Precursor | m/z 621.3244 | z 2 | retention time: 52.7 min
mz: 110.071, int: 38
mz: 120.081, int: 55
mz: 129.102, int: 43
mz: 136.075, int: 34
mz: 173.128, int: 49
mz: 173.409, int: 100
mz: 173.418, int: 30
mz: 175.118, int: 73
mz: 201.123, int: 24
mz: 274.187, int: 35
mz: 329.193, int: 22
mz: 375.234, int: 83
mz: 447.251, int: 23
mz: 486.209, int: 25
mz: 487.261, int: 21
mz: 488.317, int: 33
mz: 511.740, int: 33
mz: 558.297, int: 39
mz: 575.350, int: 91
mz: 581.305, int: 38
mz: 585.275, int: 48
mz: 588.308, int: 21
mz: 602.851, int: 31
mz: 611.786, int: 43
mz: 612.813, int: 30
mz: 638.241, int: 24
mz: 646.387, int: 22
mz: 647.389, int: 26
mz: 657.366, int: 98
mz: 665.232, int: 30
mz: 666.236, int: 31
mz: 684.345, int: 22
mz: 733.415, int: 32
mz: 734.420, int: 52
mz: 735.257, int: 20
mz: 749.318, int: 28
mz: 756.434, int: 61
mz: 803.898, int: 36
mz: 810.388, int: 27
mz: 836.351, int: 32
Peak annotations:
y1 +R 175.118
y3 +PG 329.193
y5 +GT 487.261
y6 +A 558.297
y7 +V 657.366
y8 +V 756.434
y9++ +H 447.251
b4 486.209
b5 +V 585.275
b6 +V 684.345
p-NH3++ 612.813
H immonium 110.071
Y immonium 136.075
Sequence: YGQHVVAGTPGR
Match confidence: high
Mods: none
Theoretical neutral mass: 1240.6313 Da
Precursor mass error: +2.4 ppm
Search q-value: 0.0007
Protein: Eukaryotic initiation factor 4A-III (EIF4A3, P38919)
Residues: 155-166
Cleavage: one end was not made by the enzyme

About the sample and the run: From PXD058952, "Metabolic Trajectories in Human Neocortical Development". Sample from Homo sapiens. Digest: trypsin. For these measurements the instrument was Orbitrap Fusion and fragmentation was done by HCD.